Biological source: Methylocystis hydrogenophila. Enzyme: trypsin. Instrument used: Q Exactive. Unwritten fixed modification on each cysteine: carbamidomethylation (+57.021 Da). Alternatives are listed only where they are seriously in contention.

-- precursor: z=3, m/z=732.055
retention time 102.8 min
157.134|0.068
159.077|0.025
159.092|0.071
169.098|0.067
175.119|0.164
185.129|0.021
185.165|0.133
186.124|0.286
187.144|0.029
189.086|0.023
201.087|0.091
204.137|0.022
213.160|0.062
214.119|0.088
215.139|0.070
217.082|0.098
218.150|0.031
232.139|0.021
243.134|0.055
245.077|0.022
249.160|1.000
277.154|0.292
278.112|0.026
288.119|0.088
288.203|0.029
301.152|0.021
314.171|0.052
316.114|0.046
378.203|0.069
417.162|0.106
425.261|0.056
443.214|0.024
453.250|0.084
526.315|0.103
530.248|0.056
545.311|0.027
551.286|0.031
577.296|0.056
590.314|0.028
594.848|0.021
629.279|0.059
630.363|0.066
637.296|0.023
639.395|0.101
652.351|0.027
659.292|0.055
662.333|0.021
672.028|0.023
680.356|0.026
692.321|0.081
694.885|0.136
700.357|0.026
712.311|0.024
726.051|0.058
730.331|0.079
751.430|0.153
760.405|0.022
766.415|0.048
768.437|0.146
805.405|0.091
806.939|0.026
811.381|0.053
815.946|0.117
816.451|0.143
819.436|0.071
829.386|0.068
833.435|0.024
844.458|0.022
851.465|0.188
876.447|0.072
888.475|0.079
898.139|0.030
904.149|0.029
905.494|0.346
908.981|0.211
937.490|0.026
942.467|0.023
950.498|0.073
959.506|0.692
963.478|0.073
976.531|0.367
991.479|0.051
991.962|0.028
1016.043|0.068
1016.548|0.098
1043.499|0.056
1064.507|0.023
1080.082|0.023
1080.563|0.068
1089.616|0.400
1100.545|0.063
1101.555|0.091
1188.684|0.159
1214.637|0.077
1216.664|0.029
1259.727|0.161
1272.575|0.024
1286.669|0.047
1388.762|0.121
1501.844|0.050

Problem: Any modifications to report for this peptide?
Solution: None to report.

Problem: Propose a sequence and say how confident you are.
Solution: YLTDAELEAVLAHELTHIR 99%

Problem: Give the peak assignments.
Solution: 249.160 -> a2, 959.506 -> y17 2+, 1089.616 -> y9, 976.531 -> y8, 905.494 -> y7, 277.154 -> b2, 908.981 -> y16 2+, 851.465 -> y15 2+, 175.119 -> y1, 1259.727 -> y11, 1188.684 -> y10, 751.430 -> y13 2+, 768.437 -> y6, 816.451 -> y14 2+ iso1, 694.885 -> y12 2+, 185.165 -> internal-VL-CO, 1388.762 -> y12, 815.946 -> y14 2+, 417.162 -> internal-TDAE, 526.315 -> y4, 639.395 -> y5, 1016.548 -> y18 2+ iso1, 217.082 -> internal-TD, 201.087 -> internal-AE, 288.119 -> internal-TDA, 453.250 -> y7 2+, 888.475 -> y7-NH3, 950.498 -> y17-H2O 2+, 876.447 -> b16-H2O 2+, 215.139 -> internal-LT, 378.203 -> b3, 1016.043 -> y18 2+, 157.134 -> internal-LA-CO, 630.363 -> y11 2+, 213.160 -> internal-VL, 726.051 -> parent-H2O 3+, 425.261 -> y3, 243.134 -> internal-EL, 314.171 -> internal-AEL, 1501.844 -> y13, 316.114 -> internal-DAE, 187.144 -> internal-LT-CO, 288.203 -> y2, 545.311 -> y9 2+, 806.939 -> y14-H2O 2+, 443.214 -> internal-AELE, 189.086 -> internal-TD-CO, 185.129 -> internal-LA, 594.848 -> y10 2+

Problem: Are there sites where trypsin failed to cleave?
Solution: No.

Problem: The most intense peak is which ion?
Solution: The ion at m/z 249.160 is a2, corresponding to the first 2 residues (YL), charge 1+, minus CO.

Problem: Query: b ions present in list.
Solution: b2 and b3.